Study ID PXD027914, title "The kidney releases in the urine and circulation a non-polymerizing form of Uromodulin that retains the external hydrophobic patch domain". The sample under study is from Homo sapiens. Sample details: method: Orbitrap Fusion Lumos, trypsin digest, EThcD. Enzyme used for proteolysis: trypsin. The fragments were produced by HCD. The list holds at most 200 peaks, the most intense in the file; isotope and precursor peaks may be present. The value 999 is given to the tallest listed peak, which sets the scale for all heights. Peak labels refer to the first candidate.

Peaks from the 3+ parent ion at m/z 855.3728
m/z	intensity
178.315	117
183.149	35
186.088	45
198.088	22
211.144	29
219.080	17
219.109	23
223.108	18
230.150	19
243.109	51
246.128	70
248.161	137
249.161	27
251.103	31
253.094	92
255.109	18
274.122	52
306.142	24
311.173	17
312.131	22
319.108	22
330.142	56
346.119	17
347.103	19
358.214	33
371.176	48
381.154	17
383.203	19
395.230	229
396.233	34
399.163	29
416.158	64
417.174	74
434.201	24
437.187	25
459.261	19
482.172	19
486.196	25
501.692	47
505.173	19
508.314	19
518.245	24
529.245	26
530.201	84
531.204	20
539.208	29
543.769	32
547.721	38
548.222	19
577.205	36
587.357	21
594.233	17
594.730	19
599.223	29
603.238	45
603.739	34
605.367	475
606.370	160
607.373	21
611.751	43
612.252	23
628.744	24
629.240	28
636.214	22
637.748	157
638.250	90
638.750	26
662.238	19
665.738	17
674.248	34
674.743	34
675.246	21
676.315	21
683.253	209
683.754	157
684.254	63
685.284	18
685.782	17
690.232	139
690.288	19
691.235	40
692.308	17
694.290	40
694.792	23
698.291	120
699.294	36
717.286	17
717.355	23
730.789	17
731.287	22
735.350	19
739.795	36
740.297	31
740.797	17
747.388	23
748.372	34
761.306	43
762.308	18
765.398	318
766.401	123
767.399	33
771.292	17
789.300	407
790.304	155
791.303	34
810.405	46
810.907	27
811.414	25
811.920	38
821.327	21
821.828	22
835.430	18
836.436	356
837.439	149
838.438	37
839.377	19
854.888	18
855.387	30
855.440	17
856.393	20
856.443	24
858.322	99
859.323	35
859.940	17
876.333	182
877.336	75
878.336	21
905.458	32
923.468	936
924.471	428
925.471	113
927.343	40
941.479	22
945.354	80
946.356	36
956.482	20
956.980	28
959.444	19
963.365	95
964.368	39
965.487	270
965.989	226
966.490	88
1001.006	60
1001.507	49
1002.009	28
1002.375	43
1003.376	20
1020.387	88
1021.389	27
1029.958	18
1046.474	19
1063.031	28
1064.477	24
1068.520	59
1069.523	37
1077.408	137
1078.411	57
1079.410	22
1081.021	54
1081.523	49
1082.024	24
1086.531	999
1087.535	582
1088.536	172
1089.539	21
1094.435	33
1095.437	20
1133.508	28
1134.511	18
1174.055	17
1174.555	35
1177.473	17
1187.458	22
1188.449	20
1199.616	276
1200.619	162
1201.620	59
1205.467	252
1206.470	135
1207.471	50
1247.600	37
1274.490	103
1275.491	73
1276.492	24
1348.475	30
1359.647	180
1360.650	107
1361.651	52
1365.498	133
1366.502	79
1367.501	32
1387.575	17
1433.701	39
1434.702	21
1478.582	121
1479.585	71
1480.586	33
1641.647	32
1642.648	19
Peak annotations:
248.161  y2 +TK
395.230  y3 +F
508.314  y4 +I
605.367  y5 +P
765.398  y6 +C[+57.0215]
383.203  y6++
836.436  y7 +A
923.468  y8 +S
1086.531  y9 +Y
543.769  y9++
1199.616  y10 +L
1359.647  y11 +C[+57.0215]
253.094  b2 +DH
416.158  b3 +Y
530.201  b4 +N
690.232  b5 +C[+57.0215]
789.300  b6 +V
876.333  b7 +S
963.365  b8 +S
1020.387  b9 +G
1077.408  b10 +G
539.208  b10++
1205.467  b11 +Q
603.238  b11++
1365.498  b12 +C[+57.0215]
683.253  b12++
1478.582  b13 +L
739.795  b13++
1641.647  b14 +Y
821.327  b14++
230.150  y2-H2O
587.357  y5-H2O
747.388  y6-H2O
748.372  y6-NH3
905.458  y8-H2O
1068.520  y9-H2O
735.350  y12-H2O++
771.292  b6-H2O
858.322  b7-H2O
945.354  b8-H2O
1002.375  b9-H2O
501.692  b9-H2O++
1187.458  b11-H2O
594.233  b11-H2O++
594.730  b11-NH3++
1348.475  b12-NH3
674.248  b12-H2O++
730.789  b13-H2O++
731.287  b13-NH3++
662.238  a5
761.306  a6
1177.473  a11
183.149  int. PI-CO
186.088  int. GQ
211.144  int. PI
223.108  int. YS-CO
243.109  int. GGQ
246.128  int. C[+57.0215]L-CO
251.103  int. YS
274.122  int. C[+57.0215]L
319.108  int. SAC[+57.0215]
330.142  int. SGGQ
346.119  int. GQC[+57.0215]
358.214  int. PIF
371.176  int. C[+57.0215]PI
437.187  int. C[+57.0215]LY
459.261  int. PIFT
482.172  int. YSAC[+57.0215]
518.245  int. C[+57.0215]PIF
396.233  y3 isotope
531.204  b4 isotope
603.739  b11++ isotope
606.370  y5 isotope
607.373  y5 2nd isotope
683.754  b12++ isotope
684.254  b12++ 2nd isotope
691.235  b5 isotope
740.297  b13++ isotope
740.797  b13++ 2nd isotope
762.308  a6 isotope
766.401  y6 isotope
767.399  y6 2nd isotope
790.304  b6 isotope
791.303  b6 2nd isotope
821.828  b14++ isotope
837.439  y7 isotope
838.438  y7 2nd isotope
859.323  b7-H2O isotope
877.336  b7 isotope
878.336  b7 2nd isotope
924.471  y8 isotope
925.471  y8 2nd isotope
946.356  b8-H2O isotope
964.368  b8 isotope
1003.376  b9-H2O isotope
1021.389  b9 isotope
1069.523  y9-H2O isotope
1078.411  b10 isotope
1079.410  b10 2nd isotope
1087.535  y9 isotope
1088.536  y9 2nd isotope
1089.539  y9 3rd isotope
1200.619  y10 isotope
1201.620  y10 2nd isotope
1206.470  b11 isotope
1207.471  b11 2nd isotope
1360.650  y11 isotope
1361.651  y11 2nd isotope
1366.502  b12 isotope
1367.501  b12 2nd isotope
1479.585  b13 isotope
1480.586  b13 2nd isotope
1642.648  b14 isotope
Suggested sequence: DHYNC[+57.0215]VSSGGQC[+57.0215]LYSAC[+57.0215]PIFTK [99%]
Modifications: carbamidomethylation on C5, carbamidomethylation on C12 and carbamidomethylation on C17
Chemical formula: C109H162N30O36S3
Calculated monoisotopic mass: 2563.0930 Da
Mass error: +1.4 ppm
Share of listed intensity explained: 77%
Source protein: Beta-defensin 1 (DEFB1, P60022)
Precursor neutral mass: 2563.097 Da
Peptide ends: one end was not made by the enzyme